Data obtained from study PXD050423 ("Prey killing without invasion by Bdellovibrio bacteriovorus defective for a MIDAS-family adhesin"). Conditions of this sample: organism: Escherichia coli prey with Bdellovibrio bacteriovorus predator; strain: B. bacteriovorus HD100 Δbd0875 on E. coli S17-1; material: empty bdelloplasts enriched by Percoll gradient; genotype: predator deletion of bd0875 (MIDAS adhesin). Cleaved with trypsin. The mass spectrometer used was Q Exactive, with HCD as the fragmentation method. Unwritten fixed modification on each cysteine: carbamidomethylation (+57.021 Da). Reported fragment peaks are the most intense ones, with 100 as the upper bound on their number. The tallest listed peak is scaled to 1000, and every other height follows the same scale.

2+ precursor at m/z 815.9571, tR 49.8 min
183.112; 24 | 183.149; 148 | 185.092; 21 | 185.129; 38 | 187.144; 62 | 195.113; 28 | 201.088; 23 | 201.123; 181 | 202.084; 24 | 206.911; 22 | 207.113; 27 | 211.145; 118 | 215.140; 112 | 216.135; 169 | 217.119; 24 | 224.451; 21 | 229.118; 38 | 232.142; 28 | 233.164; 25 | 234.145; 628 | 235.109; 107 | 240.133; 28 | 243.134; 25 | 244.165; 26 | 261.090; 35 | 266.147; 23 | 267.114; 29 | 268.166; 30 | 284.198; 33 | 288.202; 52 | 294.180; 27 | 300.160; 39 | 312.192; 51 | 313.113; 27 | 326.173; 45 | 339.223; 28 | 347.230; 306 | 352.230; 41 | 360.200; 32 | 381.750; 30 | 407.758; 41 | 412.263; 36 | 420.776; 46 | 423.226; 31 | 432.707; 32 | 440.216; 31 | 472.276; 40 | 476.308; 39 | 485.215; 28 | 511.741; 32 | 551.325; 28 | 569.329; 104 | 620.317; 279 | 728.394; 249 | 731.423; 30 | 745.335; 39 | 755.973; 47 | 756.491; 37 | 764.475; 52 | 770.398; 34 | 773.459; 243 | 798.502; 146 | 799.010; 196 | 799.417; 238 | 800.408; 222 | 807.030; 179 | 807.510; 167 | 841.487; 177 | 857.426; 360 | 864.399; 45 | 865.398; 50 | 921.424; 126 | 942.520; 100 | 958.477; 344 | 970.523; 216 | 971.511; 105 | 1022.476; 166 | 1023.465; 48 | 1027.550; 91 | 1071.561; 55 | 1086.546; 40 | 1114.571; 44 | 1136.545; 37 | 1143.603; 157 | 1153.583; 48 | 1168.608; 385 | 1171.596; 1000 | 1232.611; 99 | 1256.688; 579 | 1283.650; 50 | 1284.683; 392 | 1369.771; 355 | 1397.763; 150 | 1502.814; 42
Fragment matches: 234.145 -> y2 +SK, 347.230 -> y3 +L, 201.123 -> b2 +SL, 728.394 -> b6, 841.487 -> b7 +I, 970.523 -> b8 +E, 1027.550 -> b9 +G, 1114.571 -> b10 +S, 1171.596 -> b11 +G, 1284.683 -> b12 +I, 1397.763 -> b13 +L, 216.135 -> y2-18, 217.119 -> y2-17, 183.112 -> b2-18, 1153.583 -> b11-18, 942.520 -> a8, 1143.603 -> a11, 1256.688 -> a12, 1369.771 -> a13, 202.084 -> internal GSG, 284.198 -> internal GIL
Best candidate: SLLREEIEGSGILSK, 99%
Formula: C70H123N19O25
Theoretical neutral mass: 1629.8938 Da
Error: +3.6 ppm
Share of listed intensity explained: 46%
Cleavages seen: 9 of 14
Precursor neutral mass: 1629.900 Da
Order taken from the database: S1-L2, L3-E6, S14-K15